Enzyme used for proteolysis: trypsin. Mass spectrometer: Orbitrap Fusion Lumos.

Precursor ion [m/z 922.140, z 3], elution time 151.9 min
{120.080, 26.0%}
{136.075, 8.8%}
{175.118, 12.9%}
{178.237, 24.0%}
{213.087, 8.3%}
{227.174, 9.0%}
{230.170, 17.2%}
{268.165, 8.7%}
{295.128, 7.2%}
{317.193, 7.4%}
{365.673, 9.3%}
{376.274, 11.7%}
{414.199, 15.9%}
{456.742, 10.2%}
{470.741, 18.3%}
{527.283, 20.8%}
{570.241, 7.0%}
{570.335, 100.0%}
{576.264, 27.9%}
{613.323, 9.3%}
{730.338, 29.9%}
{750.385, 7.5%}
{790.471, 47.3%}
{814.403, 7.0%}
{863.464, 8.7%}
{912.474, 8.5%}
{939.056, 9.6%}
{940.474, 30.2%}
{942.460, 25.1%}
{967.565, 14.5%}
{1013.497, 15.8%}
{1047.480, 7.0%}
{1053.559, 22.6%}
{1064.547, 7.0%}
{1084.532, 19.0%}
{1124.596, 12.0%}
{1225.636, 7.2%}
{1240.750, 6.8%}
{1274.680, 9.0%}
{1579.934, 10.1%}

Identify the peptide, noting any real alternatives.
[+229.1629]-EGC[+57.0215]PGPLLATLDQVAAGAEDPGVAAR
Confidence in the match: 99%

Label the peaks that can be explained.
y6: 570.34
b7: 940.47
b5: 730.34
b3: 576.26
y10: 942.46
b8: 1053.56
y12: 1084.53
intact tag: 230.17
int. DQVA: 414.20
y11: 1013.50
y1: 175.12
b9: 1124.60
int. LL: 227.17
int. GPL: 268.17
a7: 912.47
int. DP: 213.09
y3: 317.19
b10: 1225.64
y8: 814.40

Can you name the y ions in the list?
y1, y3, y6, y8, y10, y11 and y12.